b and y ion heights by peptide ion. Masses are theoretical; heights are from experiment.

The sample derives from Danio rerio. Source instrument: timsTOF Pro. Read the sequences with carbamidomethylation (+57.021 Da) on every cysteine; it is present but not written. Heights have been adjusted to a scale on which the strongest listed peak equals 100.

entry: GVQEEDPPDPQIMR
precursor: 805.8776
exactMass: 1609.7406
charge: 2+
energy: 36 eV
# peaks
285.16;29% b3
306.16;35% y2
414.20;33% b4
419.24;31% y3
543.24;25% b5
644.35;100% y5
658.27;43% b6
755.32;7% b7
759.38;29% y6
852.37;7% b8
856.43;34% y7
953.49;74% y8
967.40;7% b9
1064.45;14% b10
1068.51;34% y9
1197.56;16% y10
1326.60;7% y11

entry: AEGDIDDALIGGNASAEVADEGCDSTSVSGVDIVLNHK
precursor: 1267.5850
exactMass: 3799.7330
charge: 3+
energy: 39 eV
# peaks
373.14;28% b4
398.21;19% y3
486.22;36% b5
511.30;62% y4
601.25;32% b6
610.37;21% y5
716.27;21% b7
723.45;20% y6
728.39;64% y14²⁺
787.31;100% b8
838.48;36% y7
894.43;28% y17²⁺
900.39;21% b9
958.95;35% y18²⁺
1013.48;22% b10
1016.47;30% y19²⁺
1070.50;41% b11
1081.60;9% y10
1127.52;23% b12
1166.04;9% y22²⁺
1366.13;9% y27²⁺
1394.64;35% y28²⁺
1451.18;31% y29²⁺

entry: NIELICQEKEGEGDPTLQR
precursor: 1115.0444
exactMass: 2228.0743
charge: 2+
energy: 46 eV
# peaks
303.18;31% y2
357.18;44% b3
416.26;26% y3
470.26;39% b4
517.31;38% y4
583.34;24% b5
614.36;100% y5
729.39;31% y6
786.41;19% y7
871.43;48% b7
915.45;18% y8
972.47;51% y9
1000.48;28% b8
1128.57;39% b9
1443.68;35% b12

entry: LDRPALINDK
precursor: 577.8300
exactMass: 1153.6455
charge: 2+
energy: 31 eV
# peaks
262.14;21% y2
376.18;34% y3
385.22;65% b3
482.27;15% b4
489.27;16% y4
553.31;25% b5
602.35;7% y5
666.39;100% b6
673.39;3% y6
770.44;13% y7
779.48;49% b7
893.52;28% b8
926.54;3% y8
1008.55;15% b9
1041.57;5% y9

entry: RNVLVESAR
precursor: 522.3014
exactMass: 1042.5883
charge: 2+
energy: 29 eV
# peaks
333.19;100% y3
370.22;17% b3
462.23;21% y4
483.30;21% b4
561.30;81% y5
582.37;74% b5
674.38;35% y6
711.41;53% b6
773.45;29% y7
798.45;35% b7
869.48;22% b8
887.49;38% y8

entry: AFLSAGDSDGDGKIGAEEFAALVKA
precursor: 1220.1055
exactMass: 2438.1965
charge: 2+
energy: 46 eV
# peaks
218.15;73% y2
219.11;77% b2
430.30;60% y4
501.34;100% y5
547.29;53% b6
572.38;58% y6
662.31;18% b7
719.45;40% y7
749.35;15% b8
848.49;18% y8
864.37;50% b9
1036.42;33% b11
1105.59;52% y11
1334.62;63% b14